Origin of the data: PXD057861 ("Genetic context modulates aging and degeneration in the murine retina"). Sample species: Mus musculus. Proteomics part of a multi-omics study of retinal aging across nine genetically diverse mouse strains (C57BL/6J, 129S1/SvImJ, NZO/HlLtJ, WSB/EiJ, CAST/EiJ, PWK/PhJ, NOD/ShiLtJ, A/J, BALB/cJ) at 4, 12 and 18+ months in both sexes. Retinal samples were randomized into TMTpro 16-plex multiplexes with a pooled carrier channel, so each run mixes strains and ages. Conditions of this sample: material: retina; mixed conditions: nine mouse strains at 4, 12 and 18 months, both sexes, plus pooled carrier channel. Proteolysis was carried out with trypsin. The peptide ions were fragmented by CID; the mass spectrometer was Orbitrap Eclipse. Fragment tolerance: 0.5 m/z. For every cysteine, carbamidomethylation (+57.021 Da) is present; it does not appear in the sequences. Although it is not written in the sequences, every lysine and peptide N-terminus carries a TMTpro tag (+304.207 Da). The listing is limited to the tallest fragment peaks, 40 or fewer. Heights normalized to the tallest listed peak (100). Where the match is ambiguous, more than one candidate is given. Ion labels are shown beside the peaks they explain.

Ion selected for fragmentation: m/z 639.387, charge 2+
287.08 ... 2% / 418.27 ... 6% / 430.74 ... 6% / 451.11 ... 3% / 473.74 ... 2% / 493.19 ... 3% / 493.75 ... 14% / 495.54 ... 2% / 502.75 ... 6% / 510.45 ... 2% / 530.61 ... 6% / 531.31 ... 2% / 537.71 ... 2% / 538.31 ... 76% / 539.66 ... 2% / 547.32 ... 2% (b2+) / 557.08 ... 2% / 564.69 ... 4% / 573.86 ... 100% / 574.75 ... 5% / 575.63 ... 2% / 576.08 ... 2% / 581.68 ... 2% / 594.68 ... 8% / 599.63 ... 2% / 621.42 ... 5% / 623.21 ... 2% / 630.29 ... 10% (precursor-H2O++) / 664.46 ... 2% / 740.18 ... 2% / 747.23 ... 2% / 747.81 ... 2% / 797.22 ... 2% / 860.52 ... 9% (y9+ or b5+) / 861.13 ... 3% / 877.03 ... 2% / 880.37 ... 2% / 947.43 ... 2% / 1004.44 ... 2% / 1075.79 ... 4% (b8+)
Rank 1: LESIISGAAL
Probability: 90%
Matched intensity: 8%
Bond coverage: 2 of 9
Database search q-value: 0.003
Termini: one end was not made by the enzyme
Residues whose order the peaks leave open: L1-E2, S3-A8, A9-L10